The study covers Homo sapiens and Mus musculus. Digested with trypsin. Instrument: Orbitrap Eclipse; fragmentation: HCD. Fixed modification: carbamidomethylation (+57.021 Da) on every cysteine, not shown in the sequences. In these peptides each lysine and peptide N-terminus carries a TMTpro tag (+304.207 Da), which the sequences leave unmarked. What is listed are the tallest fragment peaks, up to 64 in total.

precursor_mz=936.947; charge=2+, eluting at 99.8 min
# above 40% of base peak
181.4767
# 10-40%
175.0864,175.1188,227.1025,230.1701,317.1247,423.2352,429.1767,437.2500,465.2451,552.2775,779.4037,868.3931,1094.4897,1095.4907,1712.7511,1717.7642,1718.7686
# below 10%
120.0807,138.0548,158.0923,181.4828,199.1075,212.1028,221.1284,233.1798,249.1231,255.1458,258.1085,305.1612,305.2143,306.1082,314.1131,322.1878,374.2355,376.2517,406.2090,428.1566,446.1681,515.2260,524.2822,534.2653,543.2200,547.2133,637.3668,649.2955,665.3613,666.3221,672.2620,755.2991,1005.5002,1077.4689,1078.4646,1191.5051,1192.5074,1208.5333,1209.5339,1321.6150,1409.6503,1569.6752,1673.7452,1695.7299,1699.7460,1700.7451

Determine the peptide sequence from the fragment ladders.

Converting the precursor at m/z 936.947 (2+) to neutral mass gives 1871.879 Da.

Starting from water plus a proton (19.018), the y series reads from the C-terminus:
y1 175.1188: +156.1010 = R
y2 322.1878: +147.0690 = F
y3 423.2352: +101.0474 = T
y5 666.3221: +243.0869 = possibly D + Q, or E + N, or G + W (order not shown)
y? 868.3931: +202.0710 = possibly A + M, or D + S (order not shown)
y? 1094.4897: +226.0966 = possibly E + P (order not shown)
y? 1208.5333: +114.0436 = N
Final y -> MH+: 664.35 = unidentified residues

b series, reading in from the N-terminus, initial value a proton (1.007):
b1 465.2451: +464.2378 = C(+57.02) with the terminal +304.21
b2 552.2775: +87.0324 = S
b3 665.3613: +113.0838 = L/I
b4 779.4037: +114.0424 = N
b6 1005.5002: +226.0965 = possibly E + P (order not shown)
b8 1321.6150: +316.1148 = possibly C(+57.02) + R (order not shown)

Across the two ladders, b 1321.6150 to the complement of y 666.3221: 114.04 = N
Across the two ladders, b 1321.6150 to the complement of y 423.2352: 129.04 = E

Partial sequence: CSLN[226.0965][202.0710]NETFR. Each L may be isoleucine.

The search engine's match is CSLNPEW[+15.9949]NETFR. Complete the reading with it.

226.0965: PE, 226.095 by calculation
202.0710: W[+15.9949], 202.074 by calculation
Its calculated mass is 1871.880 Da, and the precursor gives 1871.879.

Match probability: 0.90
Interpreted peaks:
779.4037 b4
552.2775 b2
1095.4907 y8 13C
1094.4897 y8
175.1188 y1
423.2352 y3
429.1767 int(PEW[+15.9949])
868.3931 y6
465.2451 b1
437.2500 a1
1192.5074 y9-17 13C
305.2143 whole tag
665.3613 b3
543.2200 int(NPEW[+15.9949])
1078.4646 y8-17 13C
1191.5051 y9-17
637.3668 a3
672.2620 int(PEW[+15.9949]NE)
120.0807 imm(F)
524.2822 a2
1209.5339 y9 13C
305.1612 y2-17
1005.5002 b6
158.0923 y1-17
1077.4689 y8-17
322.1878 y2
406.2090 y3-17
649.2955 y5-17
446.1681 int(EW[+15.9949]N)
534.2653 b2-18
1208.5333 y9
1321.6150 b8
428.1566 int(EW[+15.9949]N-18)
666.3221 y5
547.2133 int(W[+15.9949]NET)